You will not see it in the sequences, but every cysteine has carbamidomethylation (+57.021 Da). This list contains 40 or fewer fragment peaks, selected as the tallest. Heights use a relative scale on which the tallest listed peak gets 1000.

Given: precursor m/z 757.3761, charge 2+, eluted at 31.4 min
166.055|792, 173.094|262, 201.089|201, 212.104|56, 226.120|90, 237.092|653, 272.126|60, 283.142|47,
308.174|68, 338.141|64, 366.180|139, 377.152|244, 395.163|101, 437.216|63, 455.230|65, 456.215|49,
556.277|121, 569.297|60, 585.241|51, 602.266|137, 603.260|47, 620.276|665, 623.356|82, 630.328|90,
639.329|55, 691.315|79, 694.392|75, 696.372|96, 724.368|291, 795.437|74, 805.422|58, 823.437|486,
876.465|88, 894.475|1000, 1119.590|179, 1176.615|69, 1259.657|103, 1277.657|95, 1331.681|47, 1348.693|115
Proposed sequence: AEATTLHVAPQGTAM[Oxidation]
Match confidence: 99%
Formula: C63H104N18O23S
Theoretical neutral mass: 1512.7242 Da
Explained intensity: 93%
Bond coverage: 9 of 14
Order not fixed by the main ion series: A1-E2, T4-H7, P10-Q11
Ion assignments:
y1 166.06
y2 237.09
y3 338.14
y4 395.16
y6 620.28
y7 691.32
b2 201.09
b3 272.13
b7 724.37
b8 823.44
b9 894.48
b11 1119.59
b12 1176.62
b13 1277.66
b13++ 639.33
b14 1348.69
y4-H2O 377.15
y6-CH4SO 556.28
y6-H2O 602.27
b5-H2O 456.22
b6-H2O 569.30
b8-H2O 805.42
b9-H2O 876.47
b13-H2O 1259.66
b13-H2O++ 630.33
b14-NH3 1331.68
a2 173.09
a7 696.37
a8 795.44
internal-PQ 226.12
internal-PQG 283.14
internal-HVA 308.17
internal-PQGTA 455.23

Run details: Taxon: Homo sapiens. The peptide ions were fragmented by HCD.